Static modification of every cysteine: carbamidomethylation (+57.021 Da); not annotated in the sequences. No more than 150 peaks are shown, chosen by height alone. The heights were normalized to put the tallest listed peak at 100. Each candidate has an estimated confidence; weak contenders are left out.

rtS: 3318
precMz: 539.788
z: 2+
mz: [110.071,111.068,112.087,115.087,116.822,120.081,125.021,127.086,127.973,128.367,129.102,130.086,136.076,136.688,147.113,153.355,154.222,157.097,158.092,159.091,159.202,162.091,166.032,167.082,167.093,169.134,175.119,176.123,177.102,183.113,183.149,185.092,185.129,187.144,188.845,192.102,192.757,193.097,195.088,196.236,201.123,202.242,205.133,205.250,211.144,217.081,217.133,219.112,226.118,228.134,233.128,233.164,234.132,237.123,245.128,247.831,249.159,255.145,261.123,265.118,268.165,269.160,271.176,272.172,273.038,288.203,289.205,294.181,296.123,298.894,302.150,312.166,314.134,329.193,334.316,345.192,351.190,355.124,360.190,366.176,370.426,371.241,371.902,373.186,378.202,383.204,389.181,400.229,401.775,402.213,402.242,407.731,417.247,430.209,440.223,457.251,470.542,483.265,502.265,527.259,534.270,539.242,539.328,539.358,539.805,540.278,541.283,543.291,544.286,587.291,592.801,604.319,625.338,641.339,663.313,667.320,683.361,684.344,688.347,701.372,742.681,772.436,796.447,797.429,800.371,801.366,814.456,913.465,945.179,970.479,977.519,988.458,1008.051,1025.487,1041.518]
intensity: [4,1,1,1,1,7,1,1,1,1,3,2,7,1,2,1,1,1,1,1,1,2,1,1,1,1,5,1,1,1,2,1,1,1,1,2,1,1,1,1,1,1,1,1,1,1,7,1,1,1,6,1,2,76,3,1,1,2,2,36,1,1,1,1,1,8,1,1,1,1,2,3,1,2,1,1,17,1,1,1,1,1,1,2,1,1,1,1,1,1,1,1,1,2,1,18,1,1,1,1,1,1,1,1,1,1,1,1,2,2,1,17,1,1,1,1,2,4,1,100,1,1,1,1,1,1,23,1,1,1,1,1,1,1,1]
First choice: TYLPFGAGPR
P(correct): 99%
Chemical formula: C51H75N13O13
Monoisotopic mass: 1077.5607 Da
Intensity explained: 79%
Backbone bonds with an ion: 9 of 9
From protein: Thromboxane-A synthase (TBXAS1, P24557)
Position in protein: 468-477
Residues whose order the peaks leave open: none
Fragment ions: 175.119 -> y1, 272.172 -> y2, 329.193 -> y3, 400.229 -> y4, 457.251 -> y5, 604.319 -> y6, 701.372 -> y7, 351.190 -> y7^2, 814.456 -> y8, 407.731 -> y8^2, 977.519 -> y9, 265.118 -> b2, 378.202 -> b3, 158.092 -> y1-NH3, 255.145 -> y2-NH3, 312.166 -> y3-NH3, 383.204 -> y4-NH3, 440.223 -> y5-NH3, 587.291 -> y6-NH3, 684.344 -> y7-NH3, 797.429 -> y8-NH3, 360.190 -> b3-H2O, 237.123 -> a2, 183.149 -> int LP-CO, 211.144 -> int LP, 217.133 -> int PF-CO, 226.118 -> int AGP, 245.128 -> int PF, 302.150 -> int PFG, 373.186 -> int PFGA, 430.209 -> int PFGAG, 527.259 -> int PFGAGP, 112.087 -> R-NH3 immonium, 120.081 -> F immonium, 136.076 -> Y immonium, 176.123 -> y1 isotope

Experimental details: The analysed material came from Homo sapiens. Conditions of this sample: clinical group: histologically normal; time: adult; material: platelets; extract: SDS-PAGE gel protein fractionation; method: gel fractionation, LTQ Orbitrap Elite; fraction: 15. MS/MS fragmentation: HCD.